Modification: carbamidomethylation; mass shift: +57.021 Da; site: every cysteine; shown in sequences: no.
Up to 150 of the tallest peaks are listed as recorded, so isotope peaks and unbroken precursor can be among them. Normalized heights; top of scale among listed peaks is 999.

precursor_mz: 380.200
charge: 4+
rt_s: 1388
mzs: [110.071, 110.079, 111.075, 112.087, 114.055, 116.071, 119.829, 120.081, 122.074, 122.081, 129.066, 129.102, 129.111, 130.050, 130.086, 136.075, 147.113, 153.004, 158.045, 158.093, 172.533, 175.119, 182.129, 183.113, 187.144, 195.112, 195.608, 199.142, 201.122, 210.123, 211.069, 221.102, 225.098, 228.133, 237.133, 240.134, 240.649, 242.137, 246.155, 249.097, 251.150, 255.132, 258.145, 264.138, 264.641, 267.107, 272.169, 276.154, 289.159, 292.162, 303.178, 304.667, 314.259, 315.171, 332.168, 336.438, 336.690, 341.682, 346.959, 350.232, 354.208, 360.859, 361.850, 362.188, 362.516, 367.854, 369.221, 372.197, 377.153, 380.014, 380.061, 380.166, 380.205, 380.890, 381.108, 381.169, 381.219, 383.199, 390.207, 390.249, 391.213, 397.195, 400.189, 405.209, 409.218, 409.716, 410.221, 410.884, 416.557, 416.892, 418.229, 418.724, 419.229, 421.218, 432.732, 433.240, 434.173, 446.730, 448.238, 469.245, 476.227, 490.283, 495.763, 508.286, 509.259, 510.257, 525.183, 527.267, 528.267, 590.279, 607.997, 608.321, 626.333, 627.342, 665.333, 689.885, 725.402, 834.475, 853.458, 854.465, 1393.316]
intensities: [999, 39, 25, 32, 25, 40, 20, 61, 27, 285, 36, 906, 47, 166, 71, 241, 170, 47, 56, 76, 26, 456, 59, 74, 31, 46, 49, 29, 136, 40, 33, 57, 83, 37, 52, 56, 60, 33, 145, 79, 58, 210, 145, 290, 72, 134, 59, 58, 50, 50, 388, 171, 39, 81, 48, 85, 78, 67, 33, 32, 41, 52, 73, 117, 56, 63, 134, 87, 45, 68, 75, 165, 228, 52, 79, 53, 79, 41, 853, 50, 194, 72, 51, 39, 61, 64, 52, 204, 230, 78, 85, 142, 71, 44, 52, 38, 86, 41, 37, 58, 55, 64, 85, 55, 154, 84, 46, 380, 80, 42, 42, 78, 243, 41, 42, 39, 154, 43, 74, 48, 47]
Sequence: [Acetyl]-DLKEHQVVHSGAR (99%)
Calculated monoisotopic mass: 1516.7746 Da; From protein: Zinc finger protein 408 (ZNF408, Q9H9D4); Location: 423-435; Species: Homo sapiens; Order not fixed by the main ion series: K3-E4
Labelled peaks: 110.071 = Imm-H; 111.075 = Imm-H isotope; 112.087 = Imm-R-NH3; 129.066 = int(GA); 130.050 = a1; 158.045 = b1; 158.093 = y1-NH3; 175.119 = y1; 195.608 = y4++; 199.142 = int(VV); 225.098 = int(HS); 228.133 = int(QV); 237.133 = int(VH); 240.134 = int(KE-H2O); 246.155 = y2; 249.097 = int(EH-H2O); 255.132 = y5-H2O++; 258.145 = int(KE); 264.138 = y5++; 264.641 = y5++ isotope; 267.107 = int(EH); 303.178 = y3; 304.667 = y6-H2O++; 372.197 = y4-H2O; 390.207 = y4; 391.213 = y4 isotope; 397.195 = b6++; 416.557 = y11+++; 416.892 = y11+++ isotope; 418.229 = y8-H2O++; 418.724 = y8-NH3++; 419.229 = y8-NH3++ isotope; 446.730 = b7++; 495.763 = y9++; 508.286 = int(LKEH); 509.259 = y5-H2O; 510.257 = y5-H2O isotope; 527.267 = y5; 528.267 = y5 isotope; 608.321 = y6-H2O; 626.333 = y6; 665.333 = b5; 725.402 = y7; 853.458 = y8; 854.465 = y8 isotope

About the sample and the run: Source species: Homo sapiens. Digestion of the proteins employed trypsin. The data were collected using HCD fragmentation.